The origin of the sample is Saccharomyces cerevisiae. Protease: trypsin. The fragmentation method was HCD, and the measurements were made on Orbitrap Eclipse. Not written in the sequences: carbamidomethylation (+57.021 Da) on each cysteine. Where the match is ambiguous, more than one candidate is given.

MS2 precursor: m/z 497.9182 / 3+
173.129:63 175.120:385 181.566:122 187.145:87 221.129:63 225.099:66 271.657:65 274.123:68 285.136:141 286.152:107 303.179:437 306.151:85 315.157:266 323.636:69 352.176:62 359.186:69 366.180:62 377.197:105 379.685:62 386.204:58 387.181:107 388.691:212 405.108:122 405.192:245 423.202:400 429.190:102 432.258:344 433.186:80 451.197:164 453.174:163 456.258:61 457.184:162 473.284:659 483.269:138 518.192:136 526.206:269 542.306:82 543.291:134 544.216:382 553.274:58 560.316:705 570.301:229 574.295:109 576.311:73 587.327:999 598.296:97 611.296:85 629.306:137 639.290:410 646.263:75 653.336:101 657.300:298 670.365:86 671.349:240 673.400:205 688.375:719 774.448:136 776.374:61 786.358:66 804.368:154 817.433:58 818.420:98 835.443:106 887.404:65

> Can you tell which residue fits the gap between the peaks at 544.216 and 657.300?
Gap 113.084: leucine or isoleucine (L/I), residue mass 113.084.

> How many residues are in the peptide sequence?
The peptide is 12 residues long.

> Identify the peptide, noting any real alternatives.
GDFHSIFTNK(ac)QR - 0.99

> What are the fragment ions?
y4: 587.327
y5: 688.375
y3: 473.284
y2: 303.179
b6-H2O: 639.290
y1: 175.120
b5: 544.216
b6: 657.300
b5-H2O: 526.206
y5-NH3: 671.349
y4-NH3: 570.301
b4: 457.184
b7: 804.368
internal FH: 285.136
a6: 629.306
y2-NH3: 286.152
y6: 835.443
a4: 429.190
y6-NH3: 818.420
y5-H2O: 670.365
internal HS: 225.099
b7-H2O: 786.358
b8-H2O: 887.404
y3-NH3: 456.258
a7: 776.374
y6-H2O: 817.433
internal TNK(ac): 386.204